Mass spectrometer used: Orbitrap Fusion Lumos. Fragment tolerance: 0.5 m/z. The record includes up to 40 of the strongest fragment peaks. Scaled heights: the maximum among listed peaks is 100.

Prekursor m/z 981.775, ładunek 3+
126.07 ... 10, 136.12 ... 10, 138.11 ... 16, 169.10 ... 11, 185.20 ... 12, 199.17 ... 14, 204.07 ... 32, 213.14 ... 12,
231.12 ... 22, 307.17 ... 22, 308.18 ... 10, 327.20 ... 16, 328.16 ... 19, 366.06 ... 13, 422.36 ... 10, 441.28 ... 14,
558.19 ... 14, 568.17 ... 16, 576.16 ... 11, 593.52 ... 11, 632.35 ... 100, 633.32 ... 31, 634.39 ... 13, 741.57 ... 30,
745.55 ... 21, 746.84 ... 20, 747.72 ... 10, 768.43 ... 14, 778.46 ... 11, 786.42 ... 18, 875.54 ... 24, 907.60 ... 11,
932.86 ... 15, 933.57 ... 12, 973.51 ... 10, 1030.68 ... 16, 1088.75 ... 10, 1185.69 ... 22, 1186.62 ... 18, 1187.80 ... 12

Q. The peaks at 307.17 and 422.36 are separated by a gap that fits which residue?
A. The peaks are 115.19 apart, matching aspartate (D) with residue mass 115.03.

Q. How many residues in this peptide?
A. Number of residues: 26.

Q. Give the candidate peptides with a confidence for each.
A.
  TEESEPLPSC(+57.02)PGS(+79.97)PPLPDDLLPLDC(+57.02)K [very likely]
  TEESEPLPS(+79.97)C(+57.02)PGSPPLPDDLLPLDC(+57.02)K [long shot]
These differ only in where the modification sits.

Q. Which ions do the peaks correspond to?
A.
y2 307.17
y3 422.36
y5 632.35
y6 745.55
y8 973.51
y10 1185.69
y10^2 593.52
y13^2 746.84
y16^2 907.60
b2 231.12
b5 576.16
b7 786.42
y19-H3PO4^2 1030.68
b2-H2O 213.14
b5-H2O 558.19
b7-H2O 768.43
y5 iso1 633.32
y10 iso1 1186.62